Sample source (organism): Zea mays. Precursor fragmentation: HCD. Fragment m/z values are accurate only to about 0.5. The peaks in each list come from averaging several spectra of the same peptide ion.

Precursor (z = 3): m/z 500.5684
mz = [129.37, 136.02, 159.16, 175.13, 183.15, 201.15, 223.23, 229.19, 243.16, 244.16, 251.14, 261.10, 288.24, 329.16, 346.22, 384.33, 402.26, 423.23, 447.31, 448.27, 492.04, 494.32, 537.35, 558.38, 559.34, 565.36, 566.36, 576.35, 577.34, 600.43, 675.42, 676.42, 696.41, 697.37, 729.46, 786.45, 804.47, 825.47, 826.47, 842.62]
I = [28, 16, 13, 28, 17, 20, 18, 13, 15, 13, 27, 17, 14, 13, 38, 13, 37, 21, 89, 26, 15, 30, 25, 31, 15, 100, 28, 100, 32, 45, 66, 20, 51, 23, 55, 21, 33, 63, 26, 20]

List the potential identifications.
HLGDAAMEVETGNR (0.99)

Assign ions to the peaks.
y_5 at 576.35; b_6 at 565.36; y_4 at 447.31; y_6 at 675.42; b_8 at 825.47; b_7 at 696.41; y_3 at 346.22; y_7 at 804.47; y_5 isotope at 577.34; y_5-H2O at 558.38; b_5 at 494.32; b_6 isotope at 566.36; y_1 at 175.13; b_2 at 251.14; b_8 isotope at 826.47; y_4 isotope at 448.27; a_6 at 537.35; b_7 isotope at 697.37; b_4 at 423.23; y_7-H2O at 786.45; y_6 isotope at 676.42; a_2 at 223.23

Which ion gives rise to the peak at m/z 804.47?
m/z 804.47, ion y_7, the last 7 residues (EVETGNR), charge 1+.

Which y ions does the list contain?
y1, y3, y4, y5, y6 and y7.

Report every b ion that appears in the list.
b2, b4, b5, b6, b7 and b8.